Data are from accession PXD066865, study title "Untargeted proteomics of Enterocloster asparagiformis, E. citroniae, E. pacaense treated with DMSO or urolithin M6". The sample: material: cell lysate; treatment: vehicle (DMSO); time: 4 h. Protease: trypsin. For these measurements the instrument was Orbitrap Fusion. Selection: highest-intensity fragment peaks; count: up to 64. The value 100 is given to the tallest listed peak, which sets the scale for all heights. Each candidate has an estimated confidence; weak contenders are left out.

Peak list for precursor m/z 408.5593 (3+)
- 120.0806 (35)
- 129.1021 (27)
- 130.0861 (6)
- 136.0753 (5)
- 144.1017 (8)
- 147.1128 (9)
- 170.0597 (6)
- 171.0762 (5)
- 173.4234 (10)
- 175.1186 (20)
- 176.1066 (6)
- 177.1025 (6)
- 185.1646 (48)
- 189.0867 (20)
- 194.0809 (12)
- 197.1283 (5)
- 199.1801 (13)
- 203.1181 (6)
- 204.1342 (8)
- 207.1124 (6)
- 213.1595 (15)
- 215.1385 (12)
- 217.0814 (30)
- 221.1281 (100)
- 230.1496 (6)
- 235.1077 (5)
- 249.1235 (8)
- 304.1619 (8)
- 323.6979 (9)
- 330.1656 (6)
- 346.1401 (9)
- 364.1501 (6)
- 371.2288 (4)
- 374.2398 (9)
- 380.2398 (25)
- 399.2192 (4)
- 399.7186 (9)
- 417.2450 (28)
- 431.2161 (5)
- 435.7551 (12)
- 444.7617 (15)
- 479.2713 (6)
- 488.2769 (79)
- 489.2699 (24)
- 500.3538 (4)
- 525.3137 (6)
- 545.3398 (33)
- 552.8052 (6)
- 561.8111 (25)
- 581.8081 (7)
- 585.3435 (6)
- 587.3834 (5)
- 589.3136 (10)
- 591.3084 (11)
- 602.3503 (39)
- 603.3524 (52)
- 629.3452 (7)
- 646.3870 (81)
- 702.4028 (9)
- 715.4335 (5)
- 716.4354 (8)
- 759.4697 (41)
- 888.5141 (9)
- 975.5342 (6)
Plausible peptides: {"TFSEITKLER": "high"}
PTMs: none
Formula: C54H90N14O18
Monoisotopic mass: 1222.6558 Da
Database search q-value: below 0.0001
Precursor neutral mass: 1222.656 Da
Residues whose order the peaks leave open: none
Identified fragments: 120.0806 is Imm-F | 175.1186 is y1 | 189.0867 is internal SE-CO | 197.1283 is internal IT-H2O | 207.1124 is internal FS-CO | 215.1385 is internal IT | 217.0814 is internal SE | 221.1281 is a2 | 230.1496 is internal TK | 235.1077 is internal FS | 249.1235 is b2 | 304.1619 is y2 | 323.6979 is y5^2 | 330.1656 is internal SEI | 346.1401 is internal FSE-H2O | 364.1501 is internal FSE | 371.2288 is internal KLE | 380.2398 is y6^2 | 417.2450 is y3 | 431.2161 is internal SEIT | 435.7551 is y7-H2O^2 | 444.7617 is y7^2 | 479.2713 is y8-H2O^2 | 488.2769 is y8^2 | 545.3398 is y4 | 552.8052 is y9-H2O^2 | 561.8111 is y9^2 | 646.3870 is y5 | 759.4697 is y6 | 888.5141 is y7